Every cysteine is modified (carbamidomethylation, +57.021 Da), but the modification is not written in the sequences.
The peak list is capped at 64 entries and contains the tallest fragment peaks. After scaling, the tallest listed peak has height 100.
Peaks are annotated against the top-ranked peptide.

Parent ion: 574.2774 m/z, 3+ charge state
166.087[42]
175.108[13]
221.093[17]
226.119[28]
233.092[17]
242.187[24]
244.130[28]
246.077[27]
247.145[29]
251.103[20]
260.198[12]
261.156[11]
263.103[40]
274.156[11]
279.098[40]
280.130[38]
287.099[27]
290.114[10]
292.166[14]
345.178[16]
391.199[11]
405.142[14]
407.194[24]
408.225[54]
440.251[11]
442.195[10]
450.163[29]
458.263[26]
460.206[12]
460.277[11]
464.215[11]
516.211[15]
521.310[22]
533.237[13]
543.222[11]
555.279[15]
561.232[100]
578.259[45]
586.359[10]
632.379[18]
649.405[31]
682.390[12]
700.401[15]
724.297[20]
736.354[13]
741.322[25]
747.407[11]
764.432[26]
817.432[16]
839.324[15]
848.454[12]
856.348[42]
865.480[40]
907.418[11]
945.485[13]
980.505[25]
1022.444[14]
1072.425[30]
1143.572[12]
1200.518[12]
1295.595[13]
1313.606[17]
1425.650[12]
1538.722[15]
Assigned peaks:
m/z 166.087: y(1)
m/z 242.187: int KI
m/z 244.130: int DK
m/z 251.103: int YD-CO
m/z 261.156: y(4) 2+
m/z 263.103: y(2)-NH3
m/z 274.156: b(2)-H2O
m/z 279.098: int YD
m/z 280.130: y(2)
m/z 287.099: int DGN
m/z 292.166: b(2)
m/z 345.178: int TDK
m/z 391.199: y(3)-NH3
m/z 407.194: b(3)
m/z 408.225: y(3)
m/z 450.163: int YDGN
m/z 458.263: int TDKI
m/z 460.206: int DTDK
m/z 464.215: b(4)
m/z 521.310: y(4)
m/z 561.232: b(5)-NH3
m/z 578.259: b(5)
m/z 632.379: y(5)-NH3
m/z 649.405: y(5)
m/z 724.297: b(6)-NH3
m/z 741.322: b(6)
m/z 747.407: y(6)-NH3
m/z 764.432: y(6)
m/z 839.324: b(7)-NH3
m/z 848.454: y(7)-NH3
m/z 856.348: b(7)
m/z 865.480: y(7)
m/z 980.505: y(8)
m/z 1072.425: b(9)
m/z 1143.572: y(9)
m/z 1200.518: b(10)
m/z 1295.595: b(11)-H2O
m/z 1313.606: b(11)
m/z 1538.722: b(13)-NH3
ID: KYDGNYDTDKIKNF
Chance of being right: 99%
Chemical formula: C77H113N19O26; Calculated mass: 1719.8104 Da; Bonds covered: 12 of 13; Organism: Caenorhabditis elegans; Measured neutral mass: 1719.810 Da; Residues whose order the peaks leave open: K1-Y2

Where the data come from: The analysed material came from Caenorhabditis elegans. Sample details: strain: syp-4::ha(ie29); gfp::cosa-1(meIs8); genotype: HA-tagged SYP-4, GFP-tagged COSA-1; material: meiotic nuclei from germline; time: young adult (48 hours after L1); medium: peptone-enriched nematode growth medium with E. coli OP50; treatment: bait: anti-HA antibody (SYP-4::HA); extract: anti-HA immunoprecipitation, in-gel digestion. Proteins were cut into peptides with chymotrypsin.